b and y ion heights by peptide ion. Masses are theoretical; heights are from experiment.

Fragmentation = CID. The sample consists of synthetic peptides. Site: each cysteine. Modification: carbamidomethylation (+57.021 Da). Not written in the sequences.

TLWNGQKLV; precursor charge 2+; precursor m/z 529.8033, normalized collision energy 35
> 215.139	28 <b2>
> 231.170	8 <y2>
> 244.166	1 <y4^2>
> 359.265	9 <y3>
> 401.218	7 <b3>
> 414.722	26 <b7^2>
> 422.737	33 <y7^2>
> 471.264	100 <b8^2>
> 487.324	4 <y4>
> 515.261	8 <b4>
> 544.345	11 <y5>
> 572.283	4 <b5>
> 658.388	20 <y6>
> 700.341	11 <b6>
> 828.436	35 <b7>
> 844.468	56 <y7>
> 941.520	21 <b8>
> 957.552	1 <y8>

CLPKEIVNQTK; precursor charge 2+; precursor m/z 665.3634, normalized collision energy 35
> 248.160	3 <y2>
> 274.122	8 <b2>
> 295.169	1 <y5^2>
> 371.175	2 <b3>
> 371.202	2 <b6^2>
> 376.219	1 <y3>
> 416.232	1 <y7^2>
> 477.758	1 <b8^2>
> 480.280	4 <y8^2>
> 490.262	11 <y4>
> 499.270	1 <b4>
> 528.806	100 <y9^2>
> 541.787	3 <b9^2>
> 585.348	6 <y10^2>
> 589.330	10 <y5>
> 592.311	4 <b10^2>
> 628.312	4 <b5>
> 702.414	13 <y6>
> 741.396	4 <b6>
> 831.457	28 <y7>
> 840.465	6 <b7>
> 954.508	2 <b8>
> 959.552	5 <y8>
> 1056.605	77 <y9>
> 1082.566	3 <b9>
> 1169.689	1 <y10>
> 1183.614	3 <b10>

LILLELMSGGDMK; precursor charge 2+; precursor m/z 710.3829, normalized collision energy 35
> 227.175	14 <b2>
> 278.153	13 <y2>
> 340.259	23 <b3>
> 363.151	1 <y7^2>
> 393.180	14 <y3>
> 450.202	16 <y4>
> 453.344	15 <b4>
> 484.215	1 <y9^2>
> 507.223	78 <y5>
> 540.757	2 <y10^2>
> 582.386	39 <b5>
> 594.255	100 <y6>
> 597.299	40 <y11^2>
> 653.841	8 <y12^2>
> 695.470	61 <b6>
> 725.296	73 <y7>
> 826.511	63 <b7>
> 838.380	60 <y8>
> 913.543	39 <b8>
> 967.422	74 <y9>
> 970.564	8 <b9>
> 1027.586	16 <b10>
> 1080.506	47 <y10>
> 1142.613	23 <b11>
> 1193.590	62 <y11>
> 1273.653	17 <b12>
> 1306.675	2 <y12>

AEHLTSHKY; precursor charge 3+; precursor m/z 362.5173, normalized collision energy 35
> 182.081	17 <y1>
> 201.087	18 <b2>
> 226.119	2 <b4^2>
> 276.642	2 <b5^2>
> 310.176	15 <y2>
> 318.161	10 <y5^2>
> 320.158	8 <b6^2>
> 338.146	7 <b3>
> 374.703	9 <y6^2>
> 443.233	100 <y7^2>
> 452.735	23 <b8^2>
> 507.754	13 <y8^2>
> 534.267	10 <y4>
> 635.315	7 <y5>
> 748.399	1 <y6>
> 776.369	2 <b7>

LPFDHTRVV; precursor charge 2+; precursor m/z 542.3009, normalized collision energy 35
> 211.144	4 <b2>
> 217.155	2 <y2>
> 305.653	1 <b5^2>
> 306.185	4 <y5^2>
> 356.177	1 <b6^2>
> 358.213	2 <b3>
> 363.698	2 <y6^2>
> 373.256	3 <y3>
> 434.227	15 <b7^2>
> 437.233	22 <y7^2>
> 473.239	14 <b4>
> 474.303	14 <y4>
> 483.761	25 <b8^2>
> 485.759	100 <y8^2>
> 610.298	3 <b5>
> 611.362	21 <y5>
> 711.346	1 <b6>
> 726.389	12 <y6>
> 867.447	1 <b7>
> 873.458	17 <y7>
> 966.516	1 <b8>
> 970.510	2 <y8>

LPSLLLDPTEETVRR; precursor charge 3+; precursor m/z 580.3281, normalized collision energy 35
> 175.119	1 <y1>
> 211.144	5 <b2>
> 266.172	1 <y4^2>
> 298.176	4 <b3>
> 330.693	1 <y5^2>
> 331.220	1 <y2>
> 411.260	5 <b4>
> 430.288	1 <y3>
> 445.738	1 <y7^2>
> 494.265	56 <y8^2>
> 524.344	7 <b5>
> 531.336	1 <y4>
> 551.778	16 <y9^2>
> 608.320	47 <y10^2>
> 637.428	2 <b6>
> 660.379	1 <y5>
> 664.862	52 <y11^2>
> 721.404	9 <y12^2>
> 752.455	10 <b7>
> 764.920	100 <y13^2>
> 789.421	1 <y6>
> 813.446	22 <y14^2>
> 849.508	1 <b8>
> 950.556	1 <b9>
> 987.522	1 <y8>
> 1079.598	1 <b10>
> 1102.549	1 <y9>
> 1208.641	1 <b11>

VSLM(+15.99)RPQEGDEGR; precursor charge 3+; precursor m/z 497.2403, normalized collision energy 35
> 175.119	1 <y1>
> 181.095	1 <y3^2>
> 187.108	7 <b2>
> 232.140	3 <y2>
> 267.119	1 <y5^2>
> 300.192	1 <b3>
> 302.168	1 <b5^2>
> 331.641	1 <y6^2>
> 350.694	1 <b6^2>
> 361.183	5 <y3>
> 395.670	1 <y7^2>
> 414.723	3 <b7^2>
> 444.196	4 <y8^2>
> 447.227	3 <b4>
> 476.210	8 <y4>
> 479.245	6 <b8^2>
> 507.755	1 <b9^2>
> 522.247	10 <y9^2>
> 533.231	4 <y5>
> 565.269	4 <b10^2>
> 595.765	28 <y10^2>
> 603.328	1 <b5>
> 629.790	3 <b11^2>
> 652.307	100 <y11^2>
> 658.301	1 <b12^2>
> 662.274	3 <y6>
> 695.823	83 <y12^2>
> 790.333	1 <y7>
> 828.440	1 <b7>
> 887.385	1 <y8>
> 957.482	1 <b8>
> 1014.504	1 <b9>
> 1129.531	1 <b10>

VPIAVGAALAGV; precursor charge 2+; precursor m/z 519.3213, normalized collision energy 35
> 175.108	21 <y2>
> 197.128	1 <b2>
> 246.145	20 <y3>
> 310.213	4 <b3>
> 359.229	10 <y4>
> 381.250	8 <b4>
> 430.266	28 <y5>
> 480.318	82 <b5>
> 501.303	9 <y6>
> 537.340	2 <b6>
> 558.325	100 <y7>
> 608.377	33 <b7>
> 657.393	9 <y8>
> 679.414	14 <b8>
> 728.430	8 <y9>
> 792.498	58 <b9>
> 841.514	1 <y10>
> 863.535	79 <b10>
> 920.556	38 <b11>
> 938.567	1 <y11>

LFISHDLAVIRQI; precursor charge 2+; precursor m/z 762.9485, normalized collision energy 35
> 260.160	2 <y2>
> 261.160	14 <b2>
> 350.229	1 <y6^2>
> 357.184	1 <b6^2>
> 374.244	3 <b3>
> 416.262	45 <y3>
> 449.245	1 <b8^2>
> 461.276	4 <b4>
> 464.285	1 <y8^2>
> 529.346	59 <y4>
> 532.814	36 <y9^2>
> 555.321	1 <b10^2>
> 576.330	28 <y10^2>
> 598.335	12 <b5>
> 628.414	57 <y5>
> 632.872	81 <y11^2>
> 633.372	81 <b11^2>
> 697.401	41 <b12^2>
> 699.451	74 <y6>
> 706.406	33 <y12^2>
> 713.362	50 <b6>
> 812.535	87 <y7>
> 826.446	25 <b7>
> 897.483	34 <b8>
> 927.562	100 <y8>
> 996.551	49 <b9>
> 1064.621	50 <y9>
> 1109.635	35 <b10>
> 1151.653	65 <y10>
> 1264.737	16 <y11>
> 1265.736	18 <b11>
> 1393.795	1 <b12>
> 1411.806	1 <y12>

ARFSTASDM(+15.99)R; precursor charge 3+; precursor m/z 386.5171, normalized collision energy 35
> 161.581	1 <y2^2>
> 175.119	3 <y1>
> 219.094	4 <y3^2>
> 228.146	3 <b2>
> 262.610	59 <y4^2>
> 282.150	9 <b5^2>
> 298.129	37 <y5^2>
> 317.669	100 <b6^2>
> 322.154	15 <y2>
> 348.653	11 <y6^2>
> 361.185	25 <b7^2>
> 392.169	2 <y7^2>
> 418.698	3 <b8^2>
> 437.181	23 <y3>
> 462.246	5 <b4>
> 492.216	5 <b9^2>
> 524.213	94 <y4>
> 543.753	1 <y9^2>
> 563.294	21 <b5>
> 595.250	12 <y5>
> 634.331	21 <b6>
> 696.298	1 <y6>
> 721.363	1 <b7>
> 836.390	1 <b8>

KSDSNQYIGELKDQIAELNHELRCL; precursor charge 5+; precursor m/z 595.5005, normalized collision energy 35
> 216.134	1 <b2>
> 266.622	4 <b5^2>
> 281.163	1 <y4^2>
> 292.133	1 <y2>
> 314.492	1 <y7^3>
> 330.651	15 <b6^2>
> 331.161	9 <b3>
> 352.187	1 <y8^3>
> 395.201	7 <y9^3>
> 412.183	97 <b7^2>
> 414.213	2 <y6^2>
> 418.193	3 <b4>
> 418.880	8 <y10^3>
> 448.234	3 <y3>
> 455.233	23 <b12^3>
> 456.575	3 <y11^3>
> 468.725	75 <b8^2>
> 471.235	5 <y7^2>
> 493.576	3 <b13^3>
> 497.235	15 <b9^2>
> 499.261	2 <y12^3>
> 527.777	7 <y8^2>
> 532.236	14 <b5>
> 536.262	8 <b14^3>
> 537.603	6 <y13^3>
> 561.318	10 <y4>
> 561.757	10 <b10^2>
> 573.956	19 <b15^3>
> 580.302	17 <y14^3>
> 617.996	33 <y15^3>
> 618.299	33 <b11^2>
> 627.817	39 <y10^2>
> 640.650	3 <b17^3>
> 660.295	81 <b6>
> 678.344	3 <b18^3>
> 682.346	7 <b12^2>
> 684.359	44 <y11^2>
> 690.360	3 <y5>
> 716.359	4 <b19^3>
> 739.860	3 <b13^2>
> 748.388	3 <y12^2>
> 762.045	2 <b20^3>
> 803.889	44 <b14^2>
> 805.059	13 <b21^3>
> 805.901	14 <y13^2>
> 814.753	1 <y20^3>
> 823.358	100 <b7>
> 827.419	11 <y6>
> 852.767	1 <y21^3>
> 860.431	14 <b15^2>
> 894.788	1 <b23^3>
> 920.120	1 <y23^3>
> 926.491	1 <y15^2>
> 936.442	7 <b8>
> 941.462	1 <y7>
> 960.471	1 <b17^2>
> 991.012	1 <y16^2>
> 993.464	1 <b9>
> 1019.523	1 <y17^2>
> 1054.546	1 <y8>
> 1076.065	1 <y18^2>
> 1122.506	1 <b10>
> 1142.564	1 <b20^2>
> 1235.590	1 <b11>
> 1379.677	1 <y23^2>
> 1478.712	1 <b13>

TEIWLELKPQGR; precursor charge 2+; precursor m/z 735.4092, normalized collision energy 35
> 231.098	7 <b2>
> 232.140	2 <y2>
> 344.182	15 <b3>
> 360.199	61 <y3>
> 414.240	2 <y7^2>
> 457.252	89 <y4>
> 507.287	5 <b8^2>
> 530.261	16 <b4>
> 563.822	46 <y9^2>
> 585.347	36 <y5>
> 619.843	8 <b10^2>
> 620.364	41 <y10^2>
> 643.345	100 <b5>
> 648.353	5 <b11^2>
> 698.431	42 <y6>
> 772.388	22 <b6>
> 827.473	46 <y7>
> 885.472	14 <b7>
> 940.557	40 <y8>
> 1013.567	4 <b8>
> 1110.619	3 <b9>
> 1126.637	17 <y9>
> 1238.678	1 <b10>
> 1239.721	5 <y10>
> 1295.699	6 <b11>

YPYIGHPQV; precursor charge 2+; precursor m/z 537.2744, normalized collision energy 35
> 240.632	1 <y4^2>
> 246.145	3 <y2>
> 261.123	22 <b2>
> 269.143	1 <y5^2>
> 343.198	87 <y3>
> 366.179	1 <b6^2>
> 407.216	18 <y7^2>
> 414.706	3 <b7^2>
> 424.187	28 <b3>
> 455.743	100 <y8^2>
> 478.735	71 <b8^2>
> 480.257	4 <y4>
> 537.271	1 <b4>
> 537.278	1 <y5>
> 594.292	2 <b5>
> 650.362	25 <y6>
> 731.351	70 <b6>
> 813.425	57 <y7>
> 828.404	5 <b7>
> 910.478	11 <y8>
> 956.462	3 <b8>

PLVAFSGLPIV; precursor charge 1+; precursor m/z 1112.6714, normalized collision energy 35
> 310.213	1 <b3>
> 328.223	1 <y3>
> 381.250	2 <b4>
> 441.307	1 <y4>
> 498.329	1 <y5>
> 528.318	5 <b5>
> 585.361	2 <y6>
> 615.350	7 <b6>
> 672.372	16 <b7>
> 732.429	4 <y7>
> 785.456	100 <b8>
> 803.466	2 <y8>
> 882.508	16 <b9>
> 902.535	1 <y9>
> 995.592	42 <b10>
> 1015.619	1 <y10>